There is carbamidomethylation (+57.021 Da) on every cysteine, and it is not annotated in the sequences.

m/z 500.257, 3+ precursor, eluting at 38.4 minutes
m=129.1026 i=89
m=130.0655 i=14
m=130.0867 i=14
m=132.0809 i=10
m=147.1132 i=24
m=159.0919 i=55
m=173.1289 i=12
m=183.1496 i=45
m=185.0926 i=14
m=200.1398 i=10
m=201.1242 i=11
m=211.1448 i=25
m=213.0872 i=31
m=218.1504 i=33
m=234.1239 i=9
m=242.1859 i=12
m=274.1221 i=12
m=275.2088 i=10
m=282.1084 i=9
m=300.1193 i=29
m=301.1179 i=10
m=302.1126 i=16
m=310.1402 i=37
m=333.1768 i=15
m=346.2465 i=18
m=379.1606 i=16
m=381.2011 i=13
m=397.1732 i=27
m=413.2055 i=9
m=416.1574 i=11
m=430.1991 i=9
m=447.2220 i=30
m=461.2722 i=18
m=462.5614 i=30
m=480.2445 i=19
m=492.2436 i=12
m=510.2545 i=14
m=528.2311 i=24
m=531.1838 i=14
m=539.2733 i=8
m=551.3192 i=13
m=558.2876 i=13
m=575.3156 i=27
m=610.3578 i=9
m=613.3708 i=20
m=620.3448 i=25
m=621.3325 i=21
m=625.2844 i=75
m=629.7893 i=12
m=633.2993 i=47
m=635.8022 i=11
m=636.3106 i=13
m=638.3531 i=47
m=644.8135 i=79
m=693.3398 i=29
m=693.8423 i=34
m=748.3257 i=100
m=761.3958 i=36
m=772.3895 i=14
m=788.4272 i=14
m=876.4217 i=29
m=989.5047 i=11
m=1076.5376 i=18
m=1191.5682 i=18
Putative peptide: LPPDSLDWNDAKK, probability 99%
Chemical formula: C67H103N17O22 | Calculated monoisotopic mass: 1497.7464 Da | Share of listed intensity explained: 60% | Bond coverage: 12 of 12 | Protein's organism: Homo sapiens | Observed mass: 1497.749 Da | Order not shown by the fragments: none
Annotation:
| m/z | ion |
|---|---|
| 129.1026 | y1-18 |
| 130.0867 | y1-17 |
| 147.1132 | y1 |
| 159.0919 | immonium W |
| 183.1496 | a2 |
| 211.1448 | b2 |
| 275.2088 | y2 |
| 282.1084 | int PDS-18 |
| 300.1193 | int PDS |
| 310.1402 | int PPD |
| 346.2465 | y3 |
| 381.2011 | y6^2+ |
| 397.1732 | int PPDS |
| 413.2055 | int PDSL |
| 416.1574 | int DWN |
| 430.1991 | y7-17^2+ |
| 461.2722 | y4 |
| 462.5614 | y12^3+ |
| 492.2436 | b5-18 |
| 510.2545 | b5 |
| 528.2311 | int PDSLD |
| 531.1838 | int DWND |
| 558.2876 | y5-17 |
| 575.3156 | y5 |
| 625.2844 | int PPDSLD |
| 635.8022 | y11-18^2+ |
| 644.8135 | y11^2+ |
| 693.3398 | y12^2+ |
| 693.8423 | y12^2+ iso1 |
| 761.3958 | y6 |
| 876.4217 | y7 |
| 989.5047 | y8 |
| 1076.5376 | y9 |
| 1191.5682 | y10 |

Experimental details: The sample derives from Homo sapiens. Digest: trypsin. The technique used to fragment the peptides was HCD.